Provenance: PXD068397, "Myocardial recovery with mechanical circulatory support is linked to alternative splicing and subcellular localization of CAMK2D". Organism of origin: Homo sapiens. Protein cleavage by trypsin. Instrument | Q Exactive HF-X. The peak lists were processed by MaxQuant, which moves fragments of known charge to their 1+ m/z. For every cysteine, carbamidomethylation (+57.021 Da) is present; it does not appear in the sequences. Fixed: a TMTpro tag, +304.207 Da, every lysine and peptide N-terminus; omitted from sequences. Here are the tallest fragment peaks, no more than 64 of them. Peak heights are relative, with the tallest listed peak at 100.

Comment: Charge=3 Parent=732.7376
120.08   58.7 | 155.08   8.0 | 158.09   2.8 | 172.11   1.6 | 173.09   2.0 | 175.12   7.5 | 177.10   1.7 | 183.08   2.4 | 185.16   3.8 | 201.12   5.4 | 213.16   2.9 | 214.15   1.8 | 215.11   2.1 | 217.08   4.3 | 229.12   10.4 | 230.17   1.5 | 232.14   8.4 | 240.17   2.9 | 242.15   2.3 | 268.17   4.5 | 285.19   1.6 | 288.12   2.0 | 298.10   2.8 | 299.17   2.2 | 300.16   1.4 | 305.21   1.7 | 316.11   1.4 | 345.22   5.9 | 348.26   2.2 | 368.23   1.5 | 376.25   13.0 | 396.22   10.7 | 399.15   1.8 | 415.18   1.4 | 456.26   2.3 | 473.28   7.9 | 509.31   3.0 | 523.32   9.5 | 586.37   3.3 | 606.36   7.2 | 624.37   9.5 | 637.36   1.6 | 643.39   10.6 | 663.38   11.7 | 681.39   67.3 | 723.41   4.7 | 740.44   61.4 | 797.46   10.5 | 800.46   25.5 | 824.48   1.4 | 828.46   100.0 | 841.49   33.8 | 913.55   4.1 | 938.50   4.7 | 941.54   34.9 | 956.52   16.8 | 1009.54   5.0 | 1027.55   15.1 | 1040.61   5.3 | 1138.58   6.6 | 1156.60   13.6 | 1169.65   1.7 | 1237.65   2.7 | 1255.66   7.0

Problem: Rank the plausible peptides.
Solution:
#1 AFTGFIVEADTPGIQIGR - 0.99

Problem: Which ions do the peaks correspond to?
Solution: 120.08 = F immonium | 155.08 = internal-PG | 158.09 = y1-NH3 | 175.12 = y1 | 185.16 = internal-IV-CO | 201.12 = internal-VE-CO | 213.16 = internal-IV | 214.15 = internal-IQ-CO | 215.11 = y2-NH3 | 217.08 = internal-DT | 229.12 = internal-VE | 232.14 = y2 | 242.15 = internal-IQ | 268.17 = internal-PGI | 288.12 = internal-ADT | 298.10 = internal-EAD-H2O | 299.17 = internal-GIQ | 300.16 = internal-VEA | 305.21 = whole tag | 316.11 = internal-EAD | 345.22 = y3 | 348.26 = a1 | 376.25 = b1 | 396.22 = internal-PGIQ | 415.18 = internal-VEAD | 456.26 = y4-NH3 | 473.28 = y4 | 509.31 = internal-PGIQI | 523.32 = b2 | 586.37 = y5 | 606.36 = b3-H2O | 624.37 = b3 | 643.39 = y6 | 663.38 = b4-H2O | 681.39 = b4 | 723.41 = y7-NH3 | 740.44 = y7 | 800.46 = a5 | 828.46 = b5 | 841.49 = y8 | 913.55 = a6 | 938.50 = y9-H2O | 941.54 = b6 | 956.52 = y9 | 1009.54 = y10-H2O | 1027.55 = y10 | 1040.61 = b7 | 1138.58 = y11-H2O | 1156.60 = y11 | 1169.65 = b8 | 1237.65 = y12-H2O | 1255.66 = y12

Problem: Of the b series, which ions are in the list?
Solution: b1, b2, b3, b4, b5, b6, b7 and b8.